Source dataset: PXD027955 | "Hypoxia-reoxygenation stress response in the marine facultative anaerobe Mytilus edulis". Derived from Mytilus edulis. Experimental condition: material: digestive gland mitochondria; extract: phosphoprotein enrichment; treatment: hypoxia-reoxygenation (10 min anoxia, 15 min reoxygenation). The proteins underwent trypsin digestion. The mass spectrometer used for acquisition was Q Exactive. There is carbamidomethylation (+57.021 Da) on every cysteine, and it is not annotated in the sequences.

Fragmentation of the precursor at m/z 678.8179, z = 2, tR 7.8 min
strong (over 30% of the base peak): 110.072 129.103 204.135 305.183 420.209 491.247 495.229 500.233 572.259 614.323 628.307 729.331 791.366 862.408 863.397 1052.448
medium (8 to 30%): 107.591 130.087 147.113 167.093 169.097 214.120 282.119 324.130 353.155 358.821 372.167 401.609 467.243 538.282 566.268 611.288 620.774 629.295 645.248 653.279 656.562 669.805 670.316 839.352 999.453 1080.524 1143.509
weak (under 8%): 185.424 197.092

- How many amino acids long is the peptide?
  The peptide has 13 residues.

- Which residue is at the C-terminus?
  Lysine (K)

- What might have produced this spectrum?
  VNSGHAYHADTGK
Est. probability: 99%

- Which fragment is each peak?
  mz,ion
110.072,imm H
129.103,y1-H2O
130.087,y1-NH3
147.113,y1
197.092,b2-NH3
204.135,y2
214.120,b2
282.119,int(SGH)
305.183,y3
324.130,int(HAD)
353.155,int(SGHA)
372.167,int(HAY)
420.209,y4
491.247,y5
495.229,b5
500.233,y9²⁺
566.268,b6
572.259,y11²⁺
611.288,y6-NH3
620.774,y12-NH3²⁺
628.307,y6
629.295,y12²⁺
669.805,p-H2O²⁺
670.316,p-NH3²⁺
729.331,b7
791.366,y7
862.408,y8
999.453,y9
1052.448,b10
1143.509,y11